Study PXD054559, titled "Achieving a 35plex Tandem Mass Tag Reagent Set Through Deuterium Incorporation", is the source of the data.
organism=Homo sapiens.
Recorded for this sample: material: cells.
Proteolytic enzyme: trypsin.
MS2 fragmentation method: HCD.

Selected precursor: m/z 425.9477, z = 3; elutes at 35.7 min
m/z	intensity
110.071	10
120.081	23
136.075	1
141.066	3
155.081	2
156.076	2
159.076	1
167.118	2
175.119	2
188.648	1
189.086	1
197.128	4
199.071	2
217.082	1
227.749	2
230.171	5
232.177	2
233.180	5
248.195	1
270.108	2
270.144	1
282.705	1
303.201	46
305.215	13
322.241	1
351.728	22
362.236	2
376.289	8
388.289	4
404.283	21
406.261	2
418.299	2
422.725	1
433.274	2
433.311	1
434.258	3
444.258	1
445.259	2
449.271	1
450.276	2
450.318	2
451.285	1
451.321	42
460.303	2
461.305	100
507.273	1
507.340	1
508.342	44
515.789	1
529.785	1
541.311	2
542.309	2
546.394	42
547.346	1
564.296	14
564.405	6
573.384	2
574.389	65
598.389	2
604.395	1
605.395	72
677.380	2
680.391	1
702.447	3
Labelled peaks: y1 = 451.321; y2 = 508.342; y3 = 605.395; y3²⁺ = 303.201; y4 = 702.447; y4²⁺ = 351.728; b1 = 404.283; b2 = 461.305; b3 = 574.389; a1 = 376.289; a2 = 433.311; a3 = 546.394; int. PG = 155.081; intact tag = 305.215
Top hit: [TMTpro]-VGLPPGK[TMTpro]
Probability: 0.99
Molecular formula: C47[13C]14H104N10[15N]4O14
Calculated monoisotopic mass: 1274.8208 Da
Share of listed intensity explained: 77%
Backbone bonds with an ion: 6 of 6
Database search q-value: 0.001
Protein: Nucleolar and coiled-body phosphoprotein 1 (NOLC1, Q14978)
Observed mass: 1274.821 Da
Residues whose order the peaks leave open: none